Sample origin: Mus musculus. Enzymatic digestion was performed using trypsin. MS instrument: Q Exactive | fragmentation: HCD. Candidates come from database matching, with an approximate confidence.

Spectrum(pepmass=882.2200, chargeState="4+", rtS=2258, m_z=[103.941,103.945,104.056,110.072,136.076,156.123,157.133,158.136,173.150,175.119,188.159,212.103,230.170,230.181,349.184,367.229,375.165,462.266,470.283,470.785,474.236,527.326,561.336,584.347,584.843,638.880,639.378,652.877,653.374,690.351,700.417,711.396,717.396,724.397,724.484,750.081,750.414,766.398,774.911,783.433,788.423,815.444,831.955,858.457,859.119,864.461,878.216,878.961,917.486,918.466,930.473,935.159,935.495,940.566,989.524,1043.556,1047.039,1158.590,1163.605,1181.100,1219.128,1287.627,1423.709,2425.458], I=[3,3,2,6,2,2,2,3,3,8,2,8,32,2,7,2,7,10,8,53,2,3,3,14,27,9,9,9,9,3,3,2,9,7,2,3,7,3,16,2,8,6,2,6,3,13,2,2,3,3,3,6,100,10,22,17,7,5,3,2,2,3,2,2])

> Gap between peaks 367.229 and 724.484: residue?
Subtraction gives 357.255, which matches the residue mass of lysine (K) with a TMT 6/10/11-plex tag (357.258).

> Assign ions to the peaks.
ion	m/z
H immonium	110.072
Y immonium	136.076
y1	175.119
internal PN	212.103
tag ion	230.170
y3	349.184
b1	367.229
internal PNY	375.165
y4	462.266
b4 2+	470.785
internal PNYV	474.236
b5 2+	527.326
y5	561.336
b6 2+	584.347
b7 2+	652.877
b7 2+ isotope	653.374
b8 2+	717.396
y6	724.397
b2	724.484
b14 3+	750.081
b14 3+ isotope	750.414
b9-NH3 2+	766.398
b9 2+	774.911
b15 3+	788.423
b17 3+	864.461
y8-H2O	917.486
y8-NH3	918.466
y8	935.495
b4	940.566
y16 2+	989.524
y17 2+	1047.039
y10	1163.605

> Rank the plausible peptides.
(tmt)-HK(tmt)TDLNHEN(deam)LK(tmt)GGDDLDPNYVLSSR - 0.99

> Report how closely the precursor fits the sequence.
We calculate m/z 882.2190, so the error is +1.2 ppm.

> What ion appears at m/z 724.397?
For m/z 724.397, the assignment is y6: the last 6 residues (YVLSSR), charge 1+.